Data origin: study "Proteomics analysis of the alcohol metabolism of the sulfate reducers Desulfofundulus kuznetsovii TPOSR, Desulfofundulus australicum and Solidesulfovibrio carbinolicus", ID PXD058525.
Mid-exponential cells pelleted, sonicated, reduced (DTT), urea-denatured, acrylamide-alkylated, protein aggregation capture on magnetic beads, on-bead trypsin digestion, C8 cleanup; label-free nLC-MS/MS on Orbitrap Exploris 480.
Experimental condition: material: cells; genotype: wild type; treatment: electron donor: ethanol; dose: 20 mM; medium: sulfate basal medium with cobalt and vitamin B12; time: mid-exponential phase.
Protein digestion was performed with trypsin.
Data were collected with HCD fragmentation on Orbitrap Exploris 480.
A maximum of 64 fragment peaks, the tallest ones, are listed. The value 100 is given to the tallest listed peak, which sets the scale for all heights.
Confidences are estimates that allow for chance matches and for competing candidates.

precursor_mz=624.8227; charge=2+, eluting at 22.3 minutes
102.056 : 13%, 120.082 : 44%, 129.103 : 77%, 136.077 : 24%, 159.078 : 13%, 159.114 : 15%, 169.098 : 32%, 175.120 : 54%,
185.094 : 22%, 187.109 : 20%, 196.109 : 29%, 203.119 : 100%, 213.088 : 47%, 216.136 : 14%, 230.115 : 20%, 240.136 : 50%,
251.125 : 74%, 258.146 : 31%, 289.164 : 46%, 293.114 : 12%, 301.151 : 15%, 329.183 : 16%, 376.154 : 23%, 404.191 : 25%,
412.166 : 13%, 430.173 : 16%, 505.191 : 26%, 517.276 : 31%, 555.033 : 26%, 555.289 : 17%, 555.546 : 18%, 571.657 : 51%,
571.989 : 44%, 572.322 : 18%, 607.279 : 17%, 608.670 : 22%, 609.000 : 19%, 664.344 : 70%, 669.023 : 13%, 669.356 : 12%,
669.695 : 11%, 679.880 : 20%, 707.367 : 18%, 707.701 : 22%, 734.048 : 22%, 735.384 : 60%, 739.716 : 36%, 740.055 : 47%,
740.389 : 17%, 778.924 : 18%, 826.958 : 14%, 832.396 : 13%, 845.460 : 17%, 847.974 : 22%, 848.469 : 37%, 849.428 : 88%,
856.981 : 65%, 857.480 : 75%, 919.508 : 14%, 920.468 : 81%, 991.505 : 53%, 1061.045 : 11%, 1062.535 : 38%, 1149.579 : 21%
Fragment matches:
- 175.120: y(1) +R
- 289.164: y(2) +N
- 404.191: y(3) +D
- 517.276: y(4) +L
- 664.344: y(5) +F
- 735.384: y(6) +A
- 849.428: y(7) +N
- 920.468: y(8) +A
- 991.505: y(9) +A
- 1062.535: y(10) +A
- 1149.579: y(11) +S
- 187.109: b(2) +VS
- 258.146: b(3) +A
- 329.183: b(4) +A
- 845.460: b(9)
- 832.396: y(7)-NH3
- 169.098: b(2)-H2O
- 240.136: b(3)-H2O
- 159.114: a(2)
- 230.115: int SAA
- 301.151: int SAAA
- 120.082: Imm-F
Peptide: VSAAANAFLDNR
How sure: 99%
Also possible: -
Calculated mass: 1247.6258 Da; Share of listed intensity explained: 41%; Observed mass: 1247.631 Da; Stretches of unproven order: none